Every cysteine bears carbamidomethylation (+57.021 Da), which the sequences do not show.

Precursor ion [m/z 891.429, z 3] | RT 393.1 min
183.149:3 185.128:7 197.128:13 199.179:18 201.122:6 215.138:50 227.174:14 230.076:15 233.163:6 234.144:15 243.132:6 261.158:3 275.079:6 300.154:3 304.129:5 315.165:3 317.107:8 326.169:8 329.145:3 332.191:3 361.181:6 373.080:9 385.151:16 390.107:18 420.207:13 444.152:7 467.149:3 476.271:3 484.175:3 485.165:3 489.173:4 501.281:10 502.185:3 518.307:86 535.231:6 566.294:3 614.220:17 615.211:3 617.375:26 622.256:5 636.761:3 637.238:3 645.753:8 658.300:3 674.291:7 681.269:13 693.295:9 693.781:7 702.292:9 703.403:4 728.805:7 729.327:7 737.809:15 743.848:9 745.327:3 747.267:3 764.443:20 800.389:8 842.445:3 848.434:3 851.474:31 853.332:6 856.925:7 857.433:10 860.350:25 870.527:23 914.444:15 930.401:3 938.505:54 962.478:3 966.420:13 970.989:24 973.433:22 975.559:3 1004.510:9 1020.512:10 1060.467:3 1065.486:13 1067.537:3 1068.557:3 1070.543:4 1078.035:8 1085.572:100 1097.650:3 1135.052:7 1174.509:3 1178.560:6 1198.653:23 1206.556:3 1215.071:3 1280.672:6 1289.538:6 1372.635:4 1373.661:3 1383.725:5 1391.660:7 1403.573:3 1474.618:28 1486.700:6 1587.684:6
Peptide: ICREDADISNDGGAIFSSFVPFVR [99%]
Formula: C117H178N32O38S | Bonds covered: 16 of 23 | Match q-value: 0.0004 | Neutral mass: 2671.265 Da
Fragment ions:
518.307: y4
617.375: y5
764.443: y6
851.474: y7
938.505: y8
1085.572: y9
1198.653: y10
1383.725: y13
800.389: y22+++
674.291: b5
745.327: b6
860.350: b7
973.433: b8
1060.467: b9
1174.509: b10
1289.538: b11
1403.573: b13
702.292: b13++
1474.618: b14
737.809: b14++
1587.684: b15
501.281: y4-NH3
1068.557: y9-NH3
636.761: b11-NH3++
693.295: b13-H2O++
693.781: b13-NH3++
728.805: b14-H2O++
185.128: internal AI
197.128: internal VP
201.122: internal IS
233.163: internal IF-CO
261.158: internal IF
300.154: internal ADI
315.165: internal ISN
317.107: internal SND
Looks chimeric with: DGGLGGNLNIPLLADITK, 2+, precursor 890.99. Ions: b3 230.076, y4 476.271, y8 870.527, y10 1097.650

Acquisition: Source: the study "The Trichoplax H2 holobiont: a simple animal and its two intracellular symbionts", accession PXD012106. Sample from Trichoplax sp. H2. FASP digestion of pooled Trichoplax (10 or 30 animals), 0.8-3 ug peptide, nanoLC 75 cm C18 column with 460 min gradient, Q Exactive Plus. Recorded for this sample: material: whole animals. The protein sample was treated with trypsin for digestion. The fragmentation method was HCD.